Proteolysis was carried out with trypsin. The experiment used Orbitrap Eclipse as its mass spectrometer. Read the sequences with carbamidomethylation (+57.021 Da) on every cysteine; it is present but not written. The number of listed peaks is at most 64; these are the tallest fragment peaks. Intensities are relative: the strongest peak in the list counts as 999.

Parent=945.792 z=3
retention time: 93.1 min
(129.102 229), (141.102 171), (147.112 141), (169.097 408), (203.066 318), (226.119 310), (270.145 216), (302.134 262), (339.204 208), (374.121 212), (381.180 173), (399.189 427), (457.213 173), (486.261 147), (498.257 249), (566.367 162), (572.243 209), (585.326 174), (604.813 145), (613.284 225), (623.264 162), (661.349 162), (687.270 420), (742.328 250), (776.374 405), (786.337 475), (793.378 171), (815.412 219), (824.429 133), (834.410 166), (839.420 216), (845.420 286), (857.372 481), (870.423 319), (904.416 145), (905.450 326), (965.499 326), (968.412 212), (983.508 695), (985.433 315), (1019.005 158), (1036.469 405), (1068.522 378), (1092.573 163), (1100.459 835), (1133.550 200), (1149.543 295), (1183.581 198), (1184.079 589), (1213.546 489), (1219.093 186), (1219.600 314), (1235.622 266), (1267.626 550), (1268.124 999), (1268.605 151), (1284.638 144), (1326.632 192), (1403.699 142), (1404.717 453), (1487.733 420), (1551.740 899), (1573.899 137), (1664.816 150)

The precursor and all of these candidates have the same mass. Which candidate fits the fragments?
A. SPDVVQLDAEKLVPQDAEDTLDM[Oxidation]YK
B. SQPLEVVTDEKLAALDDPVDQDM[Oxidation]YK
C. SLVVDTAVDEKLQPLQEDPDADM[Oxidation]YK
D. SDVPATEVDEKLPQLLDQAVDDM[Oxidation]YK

Option D. Ion types: b and y; matched: 7 for A, 4 for B, 4 for C and 22 for D.

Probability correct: 99%
Peak labels:
* 129.102 = y1-H2O
* 141.102 = PA-CO internal
* 147.112 = y1
* 169.097 = PA internal
* 203.066 = b2
* 226.119 = PQ internal
* 270.145 = PAT internal
* 302.134 = b3
* 339.204 = LPQ internal
* 381.180 = b4-H2O
* 399.189 = b4
* 457.213 = y3
* 498.257 = PATEV internal
* 572.243 = y4
* 613.284 = PATEVD internal
* 687.270 = y5
* 776.374 = y13++
* 786.337 = y6
* 793.378 = y7-CH4SO
* 845.420 = y22+++
* 857.372 = y7
* 968.412 = y8-NH3
* 985.433 = y8
* 1019.005 = y17++
* 1068.522 = y18++
* 1100.459 = y9
* 1149.543 = y10-CH4SO
* 1183.581 = y20++
* 1213.546 = y10
* 1219.093 = y21++
* 1219.600 = y21++ iso1
* 1235.622 = y22-CH4SO++
* 1267.626 = y22++
* 1268.124 = y22++ iso1
* 1284.638 = b12
* 1326.632 = y11
* 1487.733 = y13-CH4SO
* 1551.740 = y13
* 1664.816 = y14